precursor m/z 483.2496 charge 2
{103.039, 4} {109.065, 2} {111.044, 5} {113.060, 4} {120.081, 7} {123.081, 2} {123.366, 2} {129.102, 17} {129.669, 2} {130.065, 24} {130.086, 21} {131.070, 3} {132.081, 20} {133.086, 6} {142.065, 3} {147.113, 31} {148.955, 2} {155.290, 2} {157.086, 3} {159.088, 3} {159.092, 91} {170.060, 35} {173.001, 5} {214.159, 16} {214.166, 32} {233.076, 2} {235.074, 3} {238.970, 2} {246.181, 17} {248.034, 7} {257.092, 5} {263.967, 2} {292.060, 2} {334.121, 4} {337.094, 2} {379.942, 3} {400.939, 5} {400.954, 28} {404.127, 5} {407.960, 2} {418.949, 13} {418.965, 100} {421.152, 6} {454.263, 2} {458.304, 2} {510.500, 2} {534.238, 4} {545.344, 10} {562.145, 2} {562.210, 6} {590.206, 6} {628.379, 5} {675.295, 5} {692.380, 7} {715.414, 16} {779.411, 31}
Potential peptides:
1. WSM(+15.99)WLVK - 99%
Modifications: oxidation on M3
Formula: C47H68N10O10S
Error: +0.6 ppm
Bond coverage: 5 of 6
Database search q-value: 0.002
From protein: Slr0876 protein (slr0876, P73556)
Protein's organism: Synechocystis sp.
Precursor neutral mass: 964.485 Da
Order not shown by the fragments: W4-L5
Peak assignments:
  147.113 y1 +K
  246.181 y2 +V
  545.344 y4 +WL
  692.380 y5 +M(+15.99)
  779.411 y6 +S
  421.152 b3 +WSM(+15.99)
  129.102 y1-H2O
  130.086 y1-NH3
  628.379 y5-CH4SO
  715.414 y6-CH4SO
  534.238 internal SM(+15.99)WL
  159.092 imm W

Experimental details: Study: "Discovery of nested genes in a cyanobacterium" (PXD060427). Sample organism: Synechocystis sp. PCC 6803. Sample conditions: strain: PCC 6803; material: cells; genotype: wild type with plasmid pVZ322S expressing Slr1079-3xFLAG; treatment: bait: Slr1079-3xFLAG; time: 24 h after rhamnose induction; medium: CD medium (high-density cultivation); extract: anti-FLAG co-immunoprecipitation eluate. The digest was prepared with trypsin. The measurements were made on Q Exactive HF. The software merged each recognised isotope cluster into one peak at charge 1.